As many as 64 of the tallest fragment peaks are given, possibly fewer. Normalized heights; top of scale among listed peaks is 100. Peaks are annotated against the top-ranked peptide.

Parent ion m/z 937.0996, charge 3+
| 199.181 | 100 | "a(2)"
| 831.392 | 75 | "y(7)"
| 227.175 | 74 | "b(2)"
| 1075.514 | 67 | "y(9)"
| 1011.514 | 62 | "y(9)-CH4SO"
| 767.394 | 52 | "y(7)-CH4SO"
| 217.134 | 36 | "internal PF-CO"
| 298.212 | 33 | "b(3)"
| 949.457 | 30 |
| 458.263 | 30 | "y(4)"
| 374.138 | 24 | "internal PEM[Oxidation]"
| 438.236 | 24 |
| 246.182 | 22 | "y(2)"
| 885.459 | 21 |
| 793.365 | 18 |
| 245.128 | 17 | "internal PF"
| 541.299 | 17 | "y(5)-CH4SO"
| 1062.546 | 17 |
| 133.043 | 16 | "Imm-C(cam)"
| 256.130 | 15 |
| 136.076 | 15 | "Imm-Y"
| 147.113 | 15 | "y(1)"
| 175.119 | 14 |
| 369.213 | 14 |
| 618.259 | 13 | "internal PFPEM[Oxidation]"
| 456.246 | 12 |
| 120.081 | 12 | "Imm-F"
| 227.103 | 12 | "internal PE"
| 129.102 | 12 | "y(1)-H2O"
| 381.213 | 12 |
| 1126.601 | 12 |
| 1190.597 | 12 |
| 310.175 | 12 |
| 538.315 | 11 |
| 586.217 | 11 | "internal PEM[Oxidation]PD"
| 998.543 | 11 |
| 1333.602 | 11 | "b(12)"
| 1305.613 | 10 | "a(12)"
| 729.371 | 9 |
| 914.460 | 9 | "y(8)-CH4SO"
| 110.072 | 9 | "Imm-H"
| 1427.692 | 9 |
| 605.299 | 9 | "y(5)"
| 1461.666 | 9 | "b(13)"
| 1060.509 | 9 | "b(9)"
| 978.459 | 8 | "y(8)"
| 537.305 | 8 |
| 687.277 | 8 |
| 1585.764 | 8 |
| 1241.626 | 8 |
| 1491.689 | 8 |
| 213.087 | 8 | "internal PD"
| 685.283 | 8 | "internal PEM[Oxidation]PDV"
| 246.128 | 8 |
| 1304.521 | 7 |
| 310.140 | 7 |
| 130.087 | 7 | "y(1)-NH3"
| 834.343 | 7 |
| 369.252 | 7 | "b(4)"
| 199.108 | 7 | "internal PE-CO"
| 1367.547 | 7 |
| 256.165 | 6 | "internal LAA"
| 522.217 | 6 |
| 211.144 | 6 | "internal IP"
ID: LLAAYDEHFGTDQC[Carbamidomethyl]IPFPEM[Oxidation]PDVK - 99%
Mods: carbamidomethylation on C14 and oxidation on M20
Theoretical neutral mass: 2808.2775 Da
Error: -0.2 ppm

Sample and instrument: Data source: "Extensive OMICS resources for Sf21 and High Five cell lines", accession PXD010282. Organisms in this study: Spodoptera frugiperda and Trichoplusia ni. Recorded for this sample: strain: Sf21; material: cells; extract: tryptic peptides, high pH reversed-phase prefractionated; method: MaxQuant Andromeda peak list, HCD FTMS. Enzyme used for proteolysis: trypsin. Where isotope peaks gave a fragment's charge, it was converted to its singly charged m/z.